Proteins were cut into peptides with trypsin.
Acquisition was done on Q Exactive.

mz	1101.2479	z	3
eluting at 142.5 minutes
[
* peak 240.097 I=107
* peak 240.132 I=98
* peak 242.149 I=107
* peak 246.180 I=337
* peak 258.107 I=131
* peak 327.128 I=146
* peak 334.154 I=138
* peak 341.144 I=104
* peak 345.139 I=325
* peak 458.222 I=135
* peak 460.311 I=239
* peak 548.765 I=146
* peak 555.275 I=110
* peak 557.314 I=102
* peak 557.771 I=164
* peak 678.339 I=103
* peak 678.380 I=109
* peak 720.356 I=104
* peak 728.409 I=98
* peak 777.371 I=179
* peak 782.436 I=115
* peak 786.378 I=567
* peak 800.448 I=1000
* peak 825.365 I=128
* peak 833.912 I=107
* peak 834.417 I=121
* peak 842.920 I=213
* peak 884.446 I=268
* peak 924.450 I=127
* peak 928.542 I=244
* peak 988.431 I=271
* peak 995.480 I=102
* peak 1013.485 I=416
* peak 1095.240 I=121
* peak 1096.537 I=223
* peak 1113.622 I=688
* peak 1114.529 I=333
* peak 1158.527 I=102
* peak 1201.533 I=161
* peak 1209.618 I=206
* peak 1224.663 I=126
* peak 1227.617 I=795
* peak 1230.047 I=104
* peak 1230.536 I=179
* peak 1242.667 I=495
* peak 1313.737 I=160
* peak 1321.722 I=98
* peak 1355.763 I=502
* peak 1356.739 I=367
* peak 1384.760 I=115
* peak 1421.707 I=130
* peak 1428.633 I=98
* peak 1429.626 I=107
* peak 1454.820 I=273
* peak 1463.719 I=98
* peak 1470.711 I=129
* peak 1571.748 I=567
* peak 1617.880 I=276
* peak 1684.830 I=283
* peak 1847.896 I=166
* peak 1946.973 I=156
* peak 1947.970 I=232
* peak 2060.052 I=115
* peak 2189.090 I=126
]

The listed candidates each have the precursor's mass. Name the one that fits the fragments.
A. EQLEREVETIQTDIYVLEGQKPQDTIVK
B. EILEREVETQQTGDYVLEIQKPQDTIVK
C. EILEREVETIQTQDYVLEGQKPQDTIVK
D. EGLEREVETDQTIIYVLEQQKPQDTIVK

A; EQLEREVETIQTDIYVLEGQKPQDTIVK.

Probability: 0.99
Peak annotations: {"240.097": "b2-H2O", "242.149": "QL internal", "246.180": "y2", "258.107": "b2", "327.128": "QTD-H2O internal", "341.144": "PQD internal", "345.139": "QTD internal", "458.222": "IQTD internal", "460.311": "y4", "548.765": "b9-H2O²⁺", "555.275": "PQDTI internal", "557.314": "y10²⁺", "557.771": "b9²⁺", "678.339": "b11²⁺", "678.380": "y12²⁺", "720.356": "b12-NH3²⁺", "777.371": "b13-H2O²⁺", "782.436": "y7-H2O", "786.378": "b13²⁺", "800.448": "y7", "833.912": "b14-H2O²⁺", "834.417": "b14-H2O²⁺+i", "842.920": "b14²⁺", "884.446": "b7", "924.450": "b15²⁺", "928.542": "y8", "995.480": "b8-H2O", "1013.485": "b8", "1095.240": "p-H2O³⁺", "1113.622": "y10", "1114.529": "b9", "1224.663": "y11-H2O", "1227.617": "b10", "1242.667": "y11", "1421.707": "b24²⁺", "1454.820": "y13", "1463.719": "b25-NH3²⁺", "1571.748": "b13", "1617.880": "y14", "1684.830": "b14", "1847.896": "b15", "1946.973": "b16", "1947.970": "b16+i", "2060.052": "b17", "2189.090": "b18"}